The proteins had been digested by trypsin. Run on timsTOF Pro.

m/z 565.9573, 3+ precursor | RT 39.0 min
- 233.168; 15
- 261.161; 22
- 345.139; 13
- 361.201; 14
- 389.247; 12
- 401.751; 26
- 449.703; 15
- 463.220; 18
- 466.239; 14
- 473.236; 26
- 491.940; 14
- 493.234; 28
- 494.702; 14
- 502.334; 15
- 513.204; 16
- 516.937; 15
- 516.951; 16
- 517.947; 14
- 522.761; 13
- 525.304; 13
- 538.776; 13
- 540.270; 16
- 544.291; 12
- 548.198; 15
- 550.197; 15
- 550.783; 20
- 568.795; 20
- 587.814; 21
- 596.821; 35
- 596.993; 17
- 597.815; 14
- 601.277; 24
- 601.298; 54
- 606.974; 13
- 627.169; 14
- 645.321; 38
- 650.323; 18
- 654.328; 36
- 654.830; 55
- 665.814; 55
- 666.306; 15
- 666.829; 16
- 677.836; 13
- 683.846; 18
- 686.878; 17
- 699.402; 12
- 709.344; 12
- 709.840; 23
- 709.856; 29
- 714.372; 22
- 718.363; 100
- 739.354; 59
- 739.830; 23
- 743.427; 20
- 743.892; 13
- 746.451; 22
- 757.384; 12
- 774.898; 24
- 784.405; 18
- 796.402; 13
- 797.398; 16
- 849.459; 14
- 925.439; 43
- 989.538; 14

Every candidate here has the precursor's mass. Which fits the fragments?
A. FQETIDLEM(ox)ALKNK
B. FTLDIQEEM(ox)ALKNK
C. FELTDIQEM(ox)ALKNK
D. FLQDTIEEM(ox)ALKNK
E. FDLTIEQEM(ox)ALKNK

The answer is FLQDTIEEM(ox)ALKNK, option D.

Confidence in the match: 0.98
Labelled peaks:
y3+	389.247
y4+	502.334
y7+	849.459
y10++	596.821
y11++	654.328
y13++	774.898
y13+++	516.937
b2+	261.161
b6+	718.363
y10-H2O++	587.814
y11-H2O++	645.321
b12-H2O++	709.344
b12-NH3++	709.840
a2+	233.168
QDT internal	345.139
y11++ iso1	654.830